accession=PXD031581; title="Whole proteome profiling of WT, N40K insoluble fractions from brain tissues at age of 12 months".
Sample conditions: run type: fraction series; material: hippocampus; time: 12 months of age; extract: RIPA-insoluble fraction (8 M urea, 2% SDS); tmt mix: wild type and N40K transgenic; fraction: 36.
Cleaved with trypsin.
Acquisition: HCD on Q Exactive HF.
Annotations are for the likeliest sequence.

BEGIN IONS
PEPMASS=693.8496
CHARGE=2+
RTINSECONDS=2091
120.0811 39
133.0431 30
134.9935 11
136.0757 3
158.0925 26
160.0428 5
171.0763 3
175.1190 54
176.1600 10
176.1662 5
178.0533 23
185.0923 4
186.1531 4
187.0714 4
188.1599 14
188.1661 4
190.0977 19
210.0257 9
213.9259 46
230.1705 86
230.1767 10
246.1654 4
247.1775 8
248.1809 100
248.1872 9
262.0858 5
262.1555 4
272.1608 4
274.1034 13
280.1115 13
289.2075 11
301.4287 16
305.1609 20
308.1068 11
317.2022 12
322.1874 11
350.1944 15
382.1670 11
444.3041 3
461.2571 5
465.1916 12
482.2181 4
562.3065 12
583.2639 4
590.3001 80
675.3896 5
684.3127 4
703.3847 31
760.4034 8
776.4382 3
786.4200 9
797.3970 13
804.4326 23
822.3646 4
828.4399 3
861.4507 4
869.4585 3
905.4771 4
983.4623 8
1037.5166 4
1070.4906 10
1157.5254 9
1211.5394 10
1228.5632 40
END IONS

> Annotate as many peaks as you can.
* 175.1190 = y1
* 322.1874 = y2
* 482.2181 = y3
* 583.2639 = y4
* 684.3127 = y5
* 797.3970 = y6
* 983.4623 = y8
* 1070.4906 = y9
* 317.2022 = b1
* 461.2571 = b3
* 590.3001 = b4
* 703.3847 = b5
* 804.4326 = b6
* 905.4771 = b7
* 158.0925 = y1-NH3
* 305.1609 = y2-NH3
* 465.1916 = y3-NH3
* 786.4200 = b6-H2O
* 289.2075 = a1
* 562.3065 = a4
* 675.3896 = a5
* 776.4382 = a6
* 274.1034 = int(SGE)
* 120.0811 = F immonium
* 133.0431 = C(cam) immonium
* 230.1705 = whole tag

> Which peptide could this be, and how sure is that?
#1 (tmt)-SSGELTTC(cam)FR	almost certain